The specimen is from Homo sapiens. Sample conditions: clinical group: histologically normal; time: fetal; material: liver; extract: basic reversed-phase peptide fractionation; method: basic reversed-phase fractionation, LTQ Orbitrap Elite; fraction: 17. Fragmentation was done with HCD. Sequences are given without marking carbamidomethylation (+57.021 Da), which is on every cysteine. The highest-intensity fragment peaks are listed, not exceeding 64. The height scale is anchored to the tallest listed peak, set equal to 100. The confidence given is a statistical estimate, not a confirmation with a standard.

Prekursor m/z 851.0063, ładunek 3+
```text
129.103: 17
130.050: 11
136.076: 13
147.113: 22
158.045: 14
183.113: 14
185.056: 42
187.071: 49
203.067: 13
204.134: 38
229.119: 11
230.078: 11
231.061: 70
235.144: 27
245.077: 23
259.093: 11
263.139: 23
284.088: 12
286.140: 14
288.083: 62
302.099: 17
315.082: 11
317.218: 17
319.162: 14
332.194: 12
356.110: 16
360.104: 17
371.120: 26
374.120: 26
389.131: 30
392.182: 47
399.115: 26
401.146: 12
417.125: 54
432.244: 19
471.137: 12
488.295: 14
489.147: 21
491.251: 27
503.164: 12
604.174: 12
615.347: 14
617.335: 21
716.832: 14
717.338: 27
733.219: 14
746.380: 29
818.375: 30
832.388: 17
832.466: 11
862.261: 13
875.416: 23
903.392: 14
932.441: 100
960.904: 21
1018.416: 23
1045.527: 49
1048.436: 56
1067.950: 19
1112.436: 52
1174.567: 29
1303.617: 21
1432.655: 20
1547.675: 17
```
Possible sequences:
- N[Deamidated]DGEVDDEEDEEELGEEERGQK [secure]
PTMs: deamidation on N1
Formula: C99H151N27O52
Precursor mass error: -1.2 ppm
Share of listed intensity explained: 60%
Species: Homo sapiens
Observed mass: 2549.997 Da
Residues the ladder does not order: N1-D2, G20-Q21
Peak assignments: 129.103 = y1-H2O, 147.113 = y1, 187.071 = int(GE), 203.067 = a2, 229.119 = int(EV), 231.061 = b2, 245.077 = int(DE), 259.093 = int(EE), 284.088 = int(DGE-H2O), 286.140 = int(GEV), 288.083 = b3, 302.099 = int(DGE), 332.194 = y3, 356.110 = int(DEE-H2O), 360.104 = int(DDE), 374.120 = int(DEE), 389.131 = a4, 399.115 = b4-H2O, 417.125 = b4, 488.295 = y4, 489.147 = int(DDEE), 503.164 = int(EEDE), 617.335 = y5, 716.832 = y12++, 746.380 = y6, 875.416 = y7, 903.392 = y15++, 932.441 = y8, 960.904 = y16++, 1018.416 = y17++, 1045.527 = y9, 1067.950 = y18++, 1174.567 = y10, 1303.617 = y11, 1432.655 = y12, 1547.675 = y13